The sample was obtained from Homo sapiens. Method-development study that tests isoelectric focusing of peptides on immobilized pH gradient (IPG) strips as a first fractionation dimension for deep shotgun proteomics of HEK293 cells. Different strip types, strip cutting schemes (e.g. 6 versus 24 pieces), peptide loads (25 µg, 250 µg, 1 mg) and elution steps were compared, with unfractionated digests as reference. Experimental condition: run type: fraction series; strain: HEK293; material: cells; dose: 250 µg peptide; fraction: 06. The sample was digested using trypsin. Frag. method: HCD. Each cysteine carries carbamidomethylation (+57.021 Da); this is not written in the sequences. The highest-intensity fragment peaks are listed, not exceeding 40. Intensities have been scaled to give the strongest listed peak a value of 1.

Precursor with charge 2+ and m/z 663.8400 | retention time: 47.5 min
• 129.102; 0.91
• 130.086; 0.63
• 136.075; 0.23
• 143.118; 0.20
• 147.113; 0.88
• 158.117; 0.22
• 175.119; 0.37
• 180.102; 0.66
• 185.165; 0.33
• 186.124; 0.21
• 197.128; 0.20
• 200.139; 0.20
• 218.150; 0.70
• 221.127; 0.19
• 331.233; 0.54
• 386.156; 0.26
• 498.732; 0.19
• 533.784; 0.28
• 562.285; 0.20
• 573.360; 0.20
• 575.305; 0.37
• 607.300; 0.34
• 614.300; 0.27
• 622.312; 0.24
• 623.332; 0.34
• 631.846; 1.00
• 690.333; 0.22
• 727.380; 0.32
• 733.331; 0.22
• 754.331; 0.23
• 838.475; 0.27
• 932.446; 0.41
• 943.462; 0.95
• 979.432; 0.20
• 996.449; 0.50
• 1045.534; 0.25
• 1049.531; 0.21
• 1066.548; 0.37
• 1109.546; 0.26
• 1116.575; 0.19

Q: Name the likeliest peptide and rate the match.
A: LM[+15.9949]NNHQLELAK
Chance of being right: 99%

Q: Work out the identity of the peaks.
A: 129.102 -> y1-18, 130.086 -> y1-17, 147.113 -> y1, 197.128 -> b2-64, 200.139 -> y2-18, 218.150 -> y2, 331.233 -> y3, 498.732 -> b8^2+, 533.784 -> y9^2+, 573.360 -> y5, 575.305 -> y10-64^2+, 607.300 -> y10^2+, 631.846 -> prec-64^2+, 690.333 -> b6-64, 754.331 -> b6, 838.475 -> y7, 979.432 -> b8-17, 996.449 -> b8, 1045.534 -> b9-64, 1049.531 -> y9-17, 1066.548 -> y9, 1109.546 -> b9, 1116.575 -> b10-64

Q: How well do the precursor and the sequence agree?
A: Calculated m/z 663.8454 implies an error of -8.1 ppm.